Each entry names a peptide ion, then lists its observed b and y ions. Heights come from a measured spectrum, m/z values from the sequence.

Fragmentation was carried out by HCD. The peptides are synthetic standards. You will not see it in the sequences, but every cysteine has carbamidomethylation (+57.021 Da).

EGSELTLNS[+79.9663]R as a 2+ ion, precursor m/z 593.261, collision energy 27
- 175.119 <8> y1+
- 187.071 <6> b2+
- 274.103 <9> b3+
- 335.650 <2> y5++
- 342.117 <4> y2+
- 392.192 <2> y6++
- 403.146 <10> b4+
- 456.160 <18> y3+
- 500.229 <2> y8++
- 516.230 <8> b5+
- 569.244 <38> y4+
- 617.278 <2> b6+
- 670.292 <100> y5+
- 730.362 <2> b7+
- 783.376 <38> y6+
- 912.419 <7> y7+
- 999.451 <7> y8+
- 1056.472 <2> y9+

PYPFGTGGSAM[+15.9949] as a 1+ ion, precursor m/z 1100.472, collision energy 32
- 166.053 <13> y1+
- 237.090 <9> y2+
- 261.123 <38> b2+
- 324.122 <5> y3+
- 358.176 <11> b3+
- 381.144 <3> y4+
- 438.165 <12> y5+
- 505.245 <6> b4+
- 539.213 <6> y6+
- 562.266 <6> b5+
- 596.234 <21> y7+
- 663.314 <8> b6+
- 743.303 <7> y8+
- 777.357 <4> b8+
- 840.356 <100> y9+
- 864.389 <5> b9+
- 935.426 <6> b10+
- 1003.419 <8> y10+

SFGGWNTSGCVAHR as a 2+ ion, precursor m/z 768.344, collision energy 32
- 175.119 <40> y1+
- 235.108 <19> b2+
- 292.129 <11> b3+
- 312.178 <30> y2+
- 349.151 <15> b4+
- 383.215 <38> y3+
- 393.687 <1> y7++
- 444.211 <3> y8++
- 482.283 <14> y4+
- 501.233 <8> y9++
- 535.230 <11> b5+
- 594.272 <7> y10++
- 622.783 <7> y11++
- 642.314 <17> y5+
- 649.273 <5> b6+
- 651.294 <23> y12++
- 699.336 <54> y6+
- 724.828 <6> y13++
- 750.321 <4> b7+
- 786.368 <88> y7+
- 887.415 <78> y8+
- 1001.458 <100> y9+
- 1187.537 <15> y10+
- 1244.559 <10> y11+
- 1301.580 <30> y12+
- 1361.569 <1> b13+

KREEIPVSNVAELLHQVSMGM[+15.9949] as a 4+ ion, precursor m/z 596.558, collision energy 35
- 166.053 <100> y1+
- 223.075 <78> y2+
- 272.148 <1> b4++
- 328.690 <5> b5++
- 354.115 <8> y3+
- 377.216 <21> b6++
- 426.751 <20> b7++
- 441.147 <5> y4+
- 470.267 <7> b8++
- 527.288 <23> b9++
- 543.289 <13> b4+
- 572.653 <3> b15+++
- 576.822 <23> b10++
- 612.341 <8> b11++
- 615.339 <11> b16+++
- 648.362 <3> b17+++
- 656.373 <27> b5+
- 676.862 <7> b12++
- 677.372 <8> b18+++
- 733.404 <4> b13++
- 789.946 <5> b14++
- 852.494 <8> b7+
- 858.476 <5> b15++
- 922.505 <5> b16++
- 939.526 <2> b8+
- 972.039 <4> b17++
- 1015.555 <9> b18++
- 1053.569 <5> b9+

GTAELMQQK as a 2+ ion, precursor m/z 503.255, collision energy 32
- 147.113 <14> y1+
- 159.076 <33> b2+
- 230.114 <5> b3+
- 267.639 <1> y4++
- 275.171 <27> y2+
- 324.181 <5> y5++
- 359.156 <13> b4+
- 403.230 <26> y3+
- 424.221 <3> y7++
- 472.240 <5> b5+
- 534.270 <84> y4+
- 603.281 <2> b6+
- 647.354 <100> y5+
- 776.397 <58> y6+
- 847.434 <66> y7+

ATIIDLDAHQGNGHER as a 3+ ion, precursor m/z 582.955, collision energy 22
- 173.092 <15> b2+
- 175.119 <1> y1+
- 286.176 <9> b3+
- 399.260 <5> b4+
- 467.716 <2> y8++
- 503.234 <7> y9++
- 514.287 <2> b5+
- 560.748 <8> y10++
- 568.291 <2> b11++
- 617.290 <14> y11++
- 669.306 <2> y6+
- 674.803 <71> y12++
- 722.352 <2> b14++
- 731.345 <100> y13++
- 787.887 <52> y14++
- 838.411 <2> y15++

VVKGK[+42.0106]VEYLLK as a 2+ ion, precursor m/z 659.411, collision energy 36
- 147.113 <59> y1+
- 199.144 <18> b2+
- 260.197 <46> y2+
- 373.281 <17> y3+
- 384.261 <5> b4+
- 391.742 <6> b7++
- 536.344 <26> y4+
- 554.366 <12> b5+
- 560.342 <87> y9++
- 609.876 <14> y10++
- 653.434 <6> b6+
- 665.387 <20> y5+
- 764.455 <23> y6+
- 782.477 <14> b7+
- 934.561 <11> y7+
- 945.540 <18> b8+
- 991.582 <100> y8+
- 1058.625 <9> b9+
- 1119.677 <57> y9+
- 1218.746 <5> y10+

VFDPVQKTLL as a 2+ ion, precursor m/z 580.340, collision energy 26
- 132.102 <19> y1+
- 245.186 <13> y2+
- 247.144 <45> b2+
- 362.171 <53> b3+
- 399.758 <46> y7++
- 407.727 <3> b7++
- 457.271 <28> y8++
- 458.250 <19> b8++
- 459.224 <2> b4+
- 474.329 <12> y4+
- 514.792 <9> b9++
- 530.805 <6> y9++
- 558.292 <5> b5+
- 602.387 <15> y5+
- 686.351 <9> b6+
- 701.456 <7> y6+
- 798.508 <100> y7+
- 814.446 <5> b7+
- 913.535 <73> y8+
- 915.493 <29> b8+
- 1028.578 <17> b9+
- 1060.604 <12> y9+

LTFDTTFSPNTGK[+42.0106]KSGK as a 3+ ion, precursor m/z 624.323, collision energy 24
- 215.139 <29> b2+
- 291.166 <2> y3+
- 477.234 <4> b4+
- 479.769 <8> y9++
- 523.285 <7> y10++
- 578.282 <1> b5+
- 596.820 <14> y11++
- 647.344 <19> y12++
- 697.867 <27> y13++
- 755.381 <37> y14++
- 828.915 <100> y15++
- 879.439 <27> y16++
- 958.532 <10> y9+
- 1045.564 <6> y10+
- 1192.632 <2> y11+

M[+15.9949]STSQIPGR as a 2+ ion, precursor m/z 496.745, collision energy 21
- 175.119 <1> y1+
- 232.140 <4> y2+
- 235.075 <29> b2+
- 329.193 <100> y3+
- 336.122 <6> b3+
- 379.711 <1> y7++
- 423.154 <3> b4+
- 442.277 <18> y4+
- 551.213 <10> b5+
- 570.336 <11> y5+
- 657.368 <31> y6+
- 664.297 <38> b6+
- 758.416 <31> y7+
- 761.350 <1> b7+
- 845.448 <6> y8+

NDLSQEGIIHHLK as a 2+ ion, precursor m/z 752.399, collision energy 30
- 147.113 <11> y1+
- 230.077 <100> b2+
- 260.197 <18> y2+
- 343.161 <71> b3+
- 397.256 <46> y3+
- 430.193 <17> b4+
- 534.315 <60> y4+
- 537.806 <4> y9++
- 581.322 <27> y10++
- 622.805 <7> b11++
- 637.864 <41> y11++
- 647.399 <39> y5+
- 679.347 <6> b12++
- 687.294 <7> b6+
- 695.378 <13> y12++
- 744.316 <4> b7+
- 760.483 <10> y6+
- 817.504 <68> y7+
- 857.400 <7> b8+
- 946.547 <51> y8+
- 970.484 <4> b9+
- 1074.605 <25> y9+
- 1107.543 <10> b10+
- 1161.637 <91> y10+
- 1244.602 <9> b11+
- 1274.722 <12> y11+
- 1357.686 <4> b12+

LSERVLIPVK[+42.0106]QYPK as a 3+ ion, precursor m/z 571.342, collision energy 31
- 147.113 <3> y1+
- 201.123 <1> b2+
- 244.166 <14> y2+
- 293.171 <3> b5++
- 349.713 <8> b6++
- 353.200 <2> y5++
- 406.255 <2> b7++
- 407.229 <7> y3+
- 451.261 <100> y7++
- 454.782 <3> b8++
- 486.267 <6> b4+
- 507.803 <2> y8++
- 535.287 <7> y4+
- 585.336 <22> b5+
- 698.420 <94> b6+
- 705.393 <35> y5+
- 756.451 <4> y12++
- 799.967 <10> y13++
- 804.461 <18> y6+
- 811.504 <71> b7+
- 901.514 <85> y7+
- 1007.625 <2> b9+
- 1014.598 <2> y8+

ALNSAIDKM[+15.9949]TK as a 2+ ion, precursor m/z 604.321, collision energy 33
- 147.113 <28> y1+
- 185.128 <88> b2+
- 248.160 <11> y2+
- 299.171 <29> b3+
- 386.203 <21> b4+
- 395.196 <20> y3+
- 455.239 <34> y8++
- 457.241 <15> b5+
- 512.261 <100> y9++
- 523.291 <53> y4+
- 568.803 <36> y10++
- 638.318 <57> y5+
- 751.402 <81> y6+
- 822.439 <55> y7+
- 909.471 <75> y8+
- 1023.514 <84> y9+

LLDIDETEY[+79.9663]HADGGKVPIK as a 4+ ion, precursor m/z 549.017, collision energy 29
- 147.113 <9> y1+
- 227.175 <22> b2+
- 260.197 <2> y2+
- 342.202 <16> b3+
- 349.732 <5> y7++
- 357.250 <37> y3+
- 456.318 <5> y4+
- 498.904 <4> y13+++
- 511.293 <2> y10++
- 580.261 <6> y15+++
- 617.956 <4> y16+++
- 632.808 <12> y11++
- 656.298 <6> y17+++
- 693.993 <6> y18+++
- 697.329 <17> y12++
- 698.456 <10> y7+
- 747.853 <48> y13++
- 812.374 <22> y14++
- 869.888 <100> y15++
- 884.520 <5> y9+
- 983.943 <8> y17++
- 1021.579 <4> y10+